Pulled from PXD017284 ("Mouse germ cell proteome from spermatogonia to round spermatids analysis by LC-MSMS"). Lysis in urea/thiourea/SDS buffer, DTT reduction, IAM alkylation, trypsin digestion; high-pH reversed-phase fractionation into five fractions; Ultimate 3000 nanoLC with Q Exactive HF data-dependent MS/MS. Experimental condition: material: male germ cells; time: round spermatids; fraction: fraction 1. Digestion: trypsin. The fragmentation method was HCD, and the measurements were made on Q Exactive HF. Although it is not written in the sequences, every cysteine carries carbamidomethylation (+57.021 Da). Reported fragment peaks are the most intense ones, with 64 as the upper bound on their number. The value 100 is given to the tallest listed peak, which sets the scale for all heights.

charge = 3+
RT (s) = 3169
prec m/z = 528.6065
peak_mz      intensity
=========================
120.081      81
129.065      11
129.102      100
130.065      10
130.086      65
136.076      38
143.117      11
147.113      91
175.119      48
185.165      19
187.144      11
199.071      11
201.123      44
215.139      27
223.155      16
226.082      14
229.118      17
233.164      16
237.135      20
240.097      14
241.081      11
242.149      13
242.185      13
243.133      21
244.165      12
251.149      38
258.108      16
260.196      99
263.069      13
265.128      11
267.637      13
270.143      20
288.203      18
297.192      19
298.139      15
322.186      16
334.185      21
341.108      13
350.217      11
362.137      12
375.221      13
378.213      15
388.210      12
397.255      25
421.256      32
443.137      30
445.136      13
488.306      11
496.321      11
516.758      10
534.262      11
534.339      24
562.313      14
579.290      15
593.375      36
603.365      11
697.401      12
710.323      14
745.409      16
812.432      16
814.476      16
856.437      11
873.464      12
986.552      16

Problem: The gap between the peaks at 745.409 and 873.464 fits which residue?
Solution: That is a gap of 128.055, so it matches glutamine (Q) (residue mass 128.059).

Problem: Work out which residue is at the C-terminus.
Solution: Lysine, K.

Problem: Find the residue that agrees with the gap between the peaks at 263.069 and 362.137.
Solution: Between the peaks lies a gap of 99.068, matching valine (V), for which the residue mass is 99.068.

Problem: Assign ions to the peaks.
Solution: [(147.113, "y1"), (260.196, "y2"), (375.221, "y3"), (488.306, "y4"), (745.409, "y6"), (873.464, "y7"), (986.552, "y8"), (562.313, "y9++"), (263.069, "b2"), (362.137, "b3"), (129.102, "y1-H2O"), (130.086, "y1-NH3"), (242.185, "y2-H2O"), (856.437, "y7-NH3"), (199.071, "b2-CH4SO"), (298.139, "b3-CH4SO"), (534.262, "b5-CH4SO"), (350.217, "internal VHL")]

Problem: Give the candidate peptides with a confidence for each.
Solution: M(ox)DVVHLQEQLDLK (99%)

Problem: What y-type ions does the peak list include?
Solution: y1, y2, y3, y4, y6, y7, y8 and y9.

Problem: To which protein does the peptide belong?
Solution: Axonemal dynein light intermediate polypeptide 1 (Dnali1, Q8BVN8), residues 97 to 109.